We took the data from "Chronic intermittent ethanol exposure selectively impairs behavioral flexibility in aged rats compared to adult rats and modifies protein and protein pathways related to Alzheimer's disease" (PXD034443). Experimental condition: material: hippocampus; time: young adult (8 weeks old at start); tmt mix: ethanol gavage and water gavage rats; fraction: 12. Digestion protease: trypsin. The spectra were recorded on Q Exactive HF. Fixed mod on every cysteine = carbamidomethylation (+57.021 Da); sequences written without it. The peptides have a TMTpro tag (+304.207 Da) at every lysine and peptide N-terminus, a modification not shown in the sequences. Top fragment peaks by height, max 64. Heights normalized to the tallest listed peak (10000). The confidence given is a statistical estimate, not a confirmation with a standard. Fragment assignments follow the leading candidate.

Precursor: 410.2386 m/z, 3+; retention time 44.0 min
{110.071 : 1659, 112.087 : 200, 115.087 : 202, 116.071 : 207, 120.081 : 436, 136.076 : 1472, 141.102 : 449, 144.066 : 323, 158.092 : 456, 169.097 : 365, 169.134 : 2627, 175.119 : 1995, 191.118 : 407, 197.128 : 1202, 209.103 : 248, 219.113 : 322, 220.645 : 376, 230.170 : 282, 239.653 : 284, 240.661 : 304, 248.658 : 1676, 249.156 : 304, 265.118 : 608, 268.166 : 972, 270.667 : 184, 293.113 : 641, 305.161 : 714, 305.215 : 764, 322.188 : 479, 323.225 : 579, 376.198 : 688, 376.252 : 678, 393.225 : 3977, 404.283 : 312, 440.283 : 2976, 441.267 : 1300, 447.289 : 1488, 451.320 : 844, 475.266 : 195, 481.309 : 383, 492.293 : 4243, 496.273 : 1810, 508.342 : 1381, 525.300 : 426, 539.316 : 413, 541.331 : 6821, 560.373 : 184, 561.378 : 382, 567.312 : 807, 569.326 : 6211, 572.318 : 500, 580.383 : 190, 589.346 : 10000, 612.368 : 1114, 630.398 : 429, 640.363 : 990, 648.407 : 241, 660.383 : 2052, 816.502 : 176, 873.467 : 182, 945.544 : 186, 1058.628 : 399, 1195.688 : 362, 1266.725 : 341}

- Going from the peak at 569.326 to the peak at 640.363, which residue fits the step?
  The observed gap, 71.037, agrees with the residue mass of alanine (A), 71.037.

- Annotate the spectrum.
  175.119 (y(1) +R) | 322.188 (y(2) +F) | 393.225 (y(3) +A) | 492.293 (y(4) +V) | 589.346 (y(5) +P) | 660.383 (y(6) +A) | 569.326 (b(2) +TY) | 640.363 (b(3) +A) | 158.092 (y(1)-NH3) | 305.161 (y(2)-NH3) | 376.198 (y(3)-NH3) | 475.266 (y(4)-NH3) | 572.318 (y(5)-NH3) | 541.331 (a(2)) | 612.368 (a(3)) | 141.102 (AP-CO internal) | 169.097 (AP internal) | 169.134 (PV-CO internal) | 191.118 (AF-CO internal) | 197.128 (PV internal) | 219.113 (AF internal) | 268.166 (APV internal) | 112.087 (Imm-R-NH3) | 120.081 (Imm-F) | 136.076 (Imm-Y) | 305.215 (whole tag)

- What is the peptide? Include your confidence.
  TYAPVAFR
Confidence: 0.99

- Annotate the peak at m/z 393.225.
  It is y(3) at m/z 393.225: the last 3 residues (AFR), charge 1+.

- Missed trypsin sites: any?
  Zero missed sites.